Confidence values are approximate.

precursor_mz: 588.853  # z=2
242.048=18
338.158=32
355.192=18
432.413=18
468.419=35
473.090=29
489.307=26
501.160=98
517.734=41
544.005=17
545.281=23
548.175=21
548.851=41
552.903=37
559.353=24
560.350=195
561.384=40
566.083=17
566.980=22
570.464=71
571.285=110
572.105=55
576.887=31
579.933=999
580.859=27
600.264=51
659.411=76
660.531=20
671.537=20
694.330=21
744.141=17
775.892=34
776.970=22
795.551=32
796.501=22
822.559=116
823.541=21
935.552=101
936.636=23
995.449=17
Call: QIIYVAQTLK (prob. 0.90)
PTMs: none | Molecular formula: C55H93N13O15 | Calculated mass: 1175.6914 Da | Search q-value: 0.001 | Neutral mass: 1175.691 Da | Order not shown by the fragments: Q1-I2, I3-Y4, Q7-K10
Marked peaks:
mz,ion
560.35,y5
935.55,y8
659.41,y6
489.31,y4

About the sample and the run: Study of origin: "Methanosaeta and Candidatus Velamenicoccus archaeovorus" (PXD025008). Sample conditions: run type: fraction series; organism: Methanosaeta and Candidatus Velamenicoccus archaeovorus (enrichment culture); material: cells; medium: methanogenic medium with limonene as carbon source; fraction: gel slice 01. Proteolysis: trypsin. Data were collected with CID fragmentation on LTQ Orbitrap Velos.